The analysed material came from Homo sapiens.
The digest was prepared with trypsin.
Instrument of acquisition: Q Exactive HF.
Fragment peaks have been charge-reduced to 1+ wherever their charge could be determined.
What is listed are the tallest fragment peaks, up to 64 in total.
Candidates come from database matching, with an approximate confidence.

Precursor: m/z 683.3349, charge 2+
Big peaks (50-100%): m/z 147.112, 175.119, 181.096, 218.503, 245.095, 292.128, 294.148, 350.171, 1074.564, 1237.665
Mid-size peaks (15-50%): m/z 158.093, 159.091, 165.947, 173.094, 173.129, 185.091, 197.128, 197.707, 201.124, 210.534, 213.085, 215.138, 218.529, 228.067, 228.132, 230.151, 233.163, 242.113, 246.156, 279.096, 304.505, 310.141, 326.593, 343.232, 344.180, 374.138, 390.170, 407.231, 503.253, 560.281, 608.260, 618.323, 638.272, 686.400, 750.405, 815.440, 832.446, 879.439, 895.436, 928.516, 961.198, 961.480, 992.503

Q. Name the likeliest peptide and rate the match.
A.
  M[Oxidation]PELETLEIM[Oxidation]K	high, 99%

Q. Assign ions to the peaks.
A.
m/z 147.11: y1
m/z 181.10: b2-CH4SO
m/z 230.15: y2-CH4SO
m/z 245.10: b2
m/z 294.15: y2
m/z 310.14: b3-CH4SO
m/z 343.23: y3-CH4SO
m/z 374.14: b3
m/z 407.23: y3
m/z 750.41: y6
m/z 879.44: y7
m/z 895.44: b8-CH4SO

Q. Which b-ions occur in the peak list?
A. b2 and b3.

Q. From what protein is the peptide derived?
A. Pyruvate dehydrogenase phosphatase regulatory subunit, mitochondrial (PDPR, Q8NCN5), residues 343 to 353.

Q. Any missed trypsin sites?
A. It has none.